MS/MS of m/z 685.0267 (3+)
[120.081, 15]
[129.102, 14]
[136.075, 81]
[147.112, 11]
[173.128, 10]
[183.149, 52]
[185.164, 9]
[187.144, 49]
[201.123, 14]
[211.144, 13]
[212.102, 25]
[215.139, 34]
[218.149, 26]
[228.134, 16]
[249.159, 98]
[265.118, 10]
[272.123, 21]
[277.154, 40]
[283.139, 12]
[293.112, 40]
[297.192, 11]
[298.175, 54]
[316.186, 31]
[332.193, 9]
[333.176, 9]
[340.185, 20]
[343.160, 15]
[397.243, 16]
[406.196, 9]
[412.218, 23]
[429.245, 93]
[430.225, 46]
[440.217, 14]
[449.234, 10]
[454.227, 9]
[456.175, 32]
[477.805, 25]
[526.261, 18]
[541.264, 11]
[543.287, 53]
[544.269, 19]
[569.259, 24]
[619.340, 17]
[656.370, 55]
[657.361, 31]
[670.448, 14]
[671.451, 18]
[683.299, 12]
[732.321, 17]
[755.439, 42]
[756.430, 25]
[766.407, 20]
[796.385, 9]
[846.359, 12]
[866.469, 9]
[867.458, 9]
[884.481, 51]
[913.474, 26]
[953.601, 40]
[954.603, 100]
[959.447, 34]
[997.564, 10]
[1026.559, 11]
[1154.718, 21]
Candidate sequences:
* YIYEYLGGPIEVINPNAK 0.99
Formula: C97H145N21O28
Calculated monoisotopic mass: 2052.0568 Da
Error: +0.7 ppm
Share of listed intensity explained: 57%
Precursor neutral mass: 2052.058 Da
Order not shown by the fragments: Y1-I2, L6-G8
Peaks accounted for: y1-H2O (129.102) | immonium Y (136.075) | y1 (147.112) | PI-CO internal (183.149) | y2-NH3 (201.123) | PI internal (211.144) | NP internal (212.102) | y2 (218.149) | IN internal (228.134) | a2 (249.159) | YE-CO internal (265.118) | b2 (277.154) | PNA internal (283.139) | YE internal (293.112) | y3 (332.193) | PIE internal (340.185) | IYE internal (406.196) | a3 (412.218) | y4 (429.245) | b3 (440.217) | YEY internal (456.175) | y5-NH3 (526.261) | a4 (541.264) | y5 (543.287) | b4 (569.259) | y6 (656.370) | b5 (732.321) | y7 (755.439) | y8-H2O (866.469) | y8-NH3 (867.458) | y8 (884.481) | b8 (959.447) | y9 (997.564)

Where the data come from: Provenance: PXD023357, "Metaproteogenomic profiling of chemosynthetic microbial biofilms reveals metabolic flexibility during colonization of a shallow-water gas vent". Sample details: organism: microbial mat metagenome (Epsilon- and Gammaproteobacteria); material: filamentous microbial biofilm; setting: shallow-water marine gas vent, about 3 m depth; extract: total protein, Laemmli buffer and urea, in-gel trypsin digest; method: label-free nanoLC-MS/MS, C18, Q Exactive HF, data-dependent acquisition. Protease used: trypsin.